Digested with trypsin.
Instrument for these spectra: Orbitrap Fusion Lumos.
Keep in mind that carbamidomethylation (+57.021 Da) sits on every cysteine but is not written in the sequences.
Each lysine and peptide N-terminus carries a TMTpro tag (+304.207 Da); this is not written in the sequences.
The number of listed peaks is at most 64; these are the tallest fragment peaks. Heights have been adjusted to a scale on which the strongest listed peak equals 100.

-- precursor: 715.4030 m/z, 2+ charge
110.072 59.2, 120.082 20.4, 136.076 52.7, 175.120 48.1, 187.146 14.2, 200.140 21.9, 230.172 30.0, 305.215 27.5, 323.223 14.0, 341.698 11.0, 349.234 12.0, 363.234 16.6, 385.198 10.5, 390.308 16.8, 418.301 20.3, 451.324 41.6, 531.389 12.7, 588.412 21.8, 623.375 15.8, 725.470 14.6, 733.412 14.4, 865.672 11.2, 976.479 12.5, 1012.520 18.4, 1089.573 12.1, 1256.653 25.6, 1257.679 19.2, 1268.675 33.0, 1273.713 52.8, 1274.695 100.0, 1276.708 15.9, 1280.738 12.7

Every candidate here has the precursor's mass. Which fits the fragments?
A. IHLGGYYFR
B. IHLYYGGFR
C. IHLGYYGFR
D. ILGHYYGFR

The answer is ILGHYYGFR, option D. How many b and y ions does each candidate match? 5 for A, 3 for B, 5 for C and 7 for D.

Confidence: 0.95
Fragment ions: 175.120 [y1] | 1012.520 [y8] | 418.301 [b1] | 531.389 [b2] | 588.412 [b3] | 725.470 [b4] | 363.234 [b4++] | 390.308 [a1] | 110.072 [H immonium] | 120.082 [F immonium] | 136.076 [Y immonium] | 305.215 [whole tag]